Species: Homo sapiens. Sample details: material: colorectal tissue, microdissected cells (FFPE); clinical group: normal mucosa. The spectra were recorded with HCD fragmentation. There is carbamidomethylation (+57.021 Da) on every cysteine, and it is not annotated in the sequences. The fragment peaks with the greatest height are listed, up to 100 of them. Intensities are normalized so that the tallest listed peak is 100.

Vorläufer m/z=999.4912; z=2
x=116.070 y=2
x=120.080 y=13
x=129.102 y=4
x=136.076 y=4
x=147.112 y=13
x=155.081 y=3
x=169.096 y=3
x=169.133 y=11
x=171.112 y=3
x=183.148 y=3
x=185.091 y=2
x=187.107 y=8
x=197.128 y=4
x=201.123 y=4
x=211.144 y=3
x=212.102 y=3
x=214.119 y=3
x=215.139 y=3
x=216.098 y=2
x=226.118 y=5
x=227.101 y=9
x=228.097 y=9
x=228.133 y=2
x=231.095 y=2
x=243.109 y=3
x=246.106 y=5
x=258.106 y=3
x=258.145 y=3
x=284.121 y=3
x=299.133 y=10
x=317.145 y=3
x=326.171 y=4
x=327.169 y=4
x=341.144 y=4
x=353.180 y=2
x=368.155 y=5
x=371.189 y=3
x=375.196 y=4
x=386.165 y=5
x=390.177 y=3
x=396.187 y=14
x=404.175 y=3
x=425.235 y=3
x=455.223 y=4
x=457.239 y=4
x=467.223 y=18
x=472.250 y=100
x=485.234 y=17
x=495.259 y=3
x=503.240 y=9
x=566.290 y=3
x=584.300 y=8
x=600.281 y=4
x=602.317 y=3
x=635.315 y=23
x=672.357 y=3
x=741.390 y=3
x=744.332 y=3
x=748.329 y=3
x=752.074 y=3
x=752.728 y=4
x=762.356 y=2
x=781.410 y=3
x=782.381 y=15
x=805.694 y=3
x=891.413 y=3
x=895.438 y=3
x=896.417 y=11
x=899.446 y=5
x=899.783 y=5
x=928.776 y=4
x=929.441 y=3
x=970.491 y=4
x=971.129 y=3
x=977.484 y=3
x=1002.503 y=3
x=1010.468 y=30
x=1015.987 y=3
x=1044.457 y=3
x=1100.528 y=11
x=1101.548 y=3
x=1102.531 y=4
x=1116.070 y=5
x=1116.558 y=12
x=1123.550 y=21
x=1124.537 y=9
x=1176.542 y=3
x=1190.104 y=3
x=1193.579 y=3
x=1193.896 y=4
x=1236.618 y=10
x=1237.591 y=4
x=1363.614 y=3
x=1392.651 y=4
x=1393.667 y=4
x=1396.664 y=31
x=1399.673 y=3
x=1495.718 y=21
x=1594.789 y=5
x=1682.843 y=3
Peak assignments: F immonium (120.080), Y immonium (136.076), int. SV-18 (169.096), int. SV (187.107), b(3)-18 (228.097), int. LN (228.133), b(3) (246.106), int. ASV (258.145), b(4)-18 (299.133), b(4) (317.145), y(3) (375.196), b(5)-18 (386.165), b(5) (404.175), y(4)-17 (455.223), y(4) (472.250), b(6)-18 (485.234), b(6) (503.240), b(7)-18 (584.300), b(7) (602.317), y(5) (635.315), b(8)-18 (744.332), b(8) (762.356), y(6) (782.381), y(7) (896.417), b(10)-18 (970.491), y(8) (1010.468), y(9) (1123.550), y(10) (1236.618), y(11) (1396.664), y(12) (1495.718), y(13) (1594.789)
Candidate peptides:
  SGTASVVCLLNNFYPREA (prob. 99%)
Mods: only the fixed ones; Theoretical neutral mass: 1996.9677 Da; Share of listed intensity explained: 57%; Bonds covered: 13 of 17; Order taken from the database: S1-T3, R16-A18